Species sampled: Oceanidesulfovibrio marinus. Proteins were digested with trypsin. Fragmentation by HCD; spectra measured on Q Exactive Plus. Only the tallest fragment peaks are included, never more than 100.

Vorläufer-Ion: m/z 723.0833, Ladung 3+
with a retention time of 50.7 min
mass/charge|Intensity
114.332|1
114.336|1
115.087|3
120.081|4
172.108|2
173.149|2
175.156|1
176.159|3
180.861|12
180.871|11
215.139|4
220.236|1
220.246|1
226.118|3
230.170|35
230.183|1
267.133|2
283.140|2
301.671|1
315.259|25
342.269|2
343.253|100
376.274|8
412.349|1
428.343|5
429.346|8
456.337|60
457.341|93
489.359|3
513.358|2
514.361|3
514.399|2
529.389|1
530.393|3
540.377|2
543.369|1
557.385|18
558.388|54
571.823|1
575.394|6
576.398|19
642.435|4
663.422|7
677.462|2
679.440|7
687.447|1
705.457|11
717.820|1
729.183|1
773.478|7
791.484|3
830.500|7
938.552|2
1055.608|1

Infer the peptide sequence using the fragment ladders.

Taking the precursor at m/z 723.0833 with its charge of 3+, we get a neutral mass of 2166.228 Da.

y series (read from the C-terminus; start 19.018, water plus a proton):
y1 376.274: +357.256 = K(+229.16)
y2 489.359: +113.085 = L/I
y4 663.422: +174.063 = possibly S + S
y5 791.484: +128.062 = Q
y6 938.552: +147.068 = F
Going from the last y ion to the whole peptide (MH+): 1228.68 = unidentified residues

b series, N-terminal residue first, counted from a proton (1.007):
b1 343.253: +342.246 = L/I with the terminal +229.16
b2 456.337: +113.084 = L/I
b3 543.369: +87.032 = S
b4 642.435: +99.066 = V
b5 773.478: +131.043 = M
b6 830.500: +57.022 = G
b8 1055.608: +225.108 = possibly P + Q

Joining the ladders at b 1055.608 and y 938.552: 174.08 = possibly S + S

These steps get as far as [TMT6plex]-LLSVMG(225.108 Da)(174.08 Da)FQ(174.063 Da)LK[TMT6plex], leaving the gaps open. Read L as L or I.

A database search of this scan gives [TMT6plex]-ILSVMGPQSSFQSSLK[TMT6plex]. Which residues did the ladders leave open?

225.108 = PQ (calculated 225.111)
174.08 = SS (calculated 174.064)
174.063 = SS (calculated 174.064)
Whole peptide: calculated 2166.212 Da, measured 2166.228.

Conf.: 0.90
Peak annotations: 343.253 [b1]; 456.337 [b2]; 230.170 [cleaved tag]; 315.259 [a1]; 376.274 [y1]; 663.422 [y4]; 773.478 [b5]; 830.500 [b6]; 428.343 [a2]; 642.435 [b4]; 120.081 [imm. F]; 791.484 [y5]; 226.118 [int(PQ)]; 489.359 [y2]; 938.552 [y6]; 283.140 [int(GPQ)]; 543.369 [b3]; 1055.608 [b8]